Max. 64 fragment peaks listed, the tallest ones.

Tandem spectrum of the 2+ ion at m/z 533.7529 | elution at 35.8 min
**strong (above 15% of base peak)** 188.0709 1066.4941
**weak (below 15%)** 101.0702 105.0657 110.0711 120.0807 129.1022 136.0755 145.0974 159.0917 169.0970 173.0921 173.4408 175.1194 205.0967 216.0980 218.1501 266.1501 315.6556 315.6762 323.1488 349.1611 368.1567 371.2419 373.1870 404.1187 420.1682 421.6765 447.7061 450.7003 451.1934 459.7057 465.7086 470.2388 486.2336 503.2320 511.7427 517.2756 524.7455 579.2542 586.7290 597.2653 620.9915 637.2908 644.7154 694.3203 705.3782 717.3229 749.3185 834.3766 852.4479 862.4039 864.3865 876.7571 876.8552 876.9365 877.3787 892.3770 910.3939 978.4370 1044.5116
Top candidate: TEHTQPPAW
ID confidence: fairly confident, 95%
Modifications: none
Elemental formula: C48H67N13O15
Share of listed intensity explained: 52%
Source protein: ADP-ribosylation factor GTPase-activating protein 2 (ARFGAP2, Q8N6H7)
Location: 156-164
Protein's organism: Homo sapiens
Identified fragments:
- p, 1066.4941
- b5, 597.2653
- y4, 470.2388
- b5-H2O, 579.2542
- W immonium, 159.0917
- y1, 205.0967
- b3, 368.1567
- Q immonium, 101.0702
- p-H2O 2+, 524.7455
- b4-H2O, 451.1934
- b6, 694.3203
- y3, 373.1870
- b8, 862.4039
- H immonium, 110.0711

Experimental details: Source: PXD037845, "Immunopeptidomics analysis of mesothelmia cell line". This one is from Homo sapiens. Sample preparation did not include digestion with a protease. The mass spectrometer was Orbitrap Fusion.